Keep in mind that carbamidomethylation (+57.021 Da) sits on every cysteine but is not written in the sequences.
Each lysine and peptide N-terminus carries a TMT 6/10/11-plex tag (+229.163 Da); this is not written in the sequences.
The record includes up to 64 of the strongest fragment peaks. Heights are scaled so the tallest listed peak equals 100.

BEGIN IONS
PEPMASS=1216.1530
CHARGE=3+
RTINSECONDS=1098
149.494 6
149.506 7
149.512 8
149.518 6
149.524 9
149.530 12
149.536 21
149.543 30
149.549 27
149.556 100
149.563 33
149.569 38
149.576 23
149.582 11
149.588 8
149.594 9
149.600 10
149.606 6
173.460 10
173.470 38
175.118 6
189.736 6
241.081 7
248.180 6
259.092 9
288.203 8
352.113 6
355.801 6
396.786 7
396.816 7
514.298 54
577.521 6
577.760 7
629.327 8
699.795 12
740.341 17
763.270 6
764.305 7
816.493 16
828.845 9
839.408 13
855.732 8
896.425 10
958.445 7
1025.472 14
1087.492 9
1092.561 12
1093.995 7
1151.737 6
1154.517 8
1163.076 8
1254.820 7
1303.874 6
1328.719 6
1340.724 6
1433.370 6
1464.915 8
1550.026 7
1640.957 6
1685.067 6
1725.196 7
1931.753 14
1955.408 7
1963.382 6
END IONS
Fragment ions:
175.118	y1
288.203	y2
514.298	y4
629.327	y5
958.445	y8
1087.492	y9
740.341	b4
839.408	b5
896.425	b6
1025.472	b7
1154.517	b8
577.760	b8 2+
699.795	b10 2+
828.845	b12 2+
Top candidate: HEEDVGEEEDEEEEEEEEEEDDVDPEIR
Match confidence: near certain
Modifications: only the fixed ones | Formula: C143[13C]4H217N34[15N]O73 | Explained intensity: 22% | Cleavages seen: 13 of 27 | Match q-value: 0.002 | Protein match: Putative myosin I binding protein (CTHT_0037770, G0S869) | Protein positions: 435-462 | Precursor neutral mass: 3645.437 Da | Residues the ladder does not order: H1-D4, E9-D10, D21-V23, P25-E26

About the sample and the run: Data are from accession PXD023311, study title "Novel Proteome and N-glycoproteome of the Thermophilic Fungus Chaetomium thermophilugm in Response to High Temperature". This one is from Thermochaetoides thermophila. The study asks how the thermophilic fungus Chaetomium thermophilum adapts to high temperature. Mycelia grown for 3 days at the minimum, optimum and maximum growth temperatures (30, 50 and 55 °C) were compared by TMT-labelled quantitative proteomics and HILIC-enriched N-glycoproteomics. Conditions of this sample: strain: CGMCC 3.17990; material: mycelium; medium: CCM medium; time: 3 days growth; temperature: 30, 50 and 55 °C mixed in one TMT set; fraction: 1. Protease used: trypsin. Fragmentation was carried out by HCD, with Q Exactive Plus as the instrument.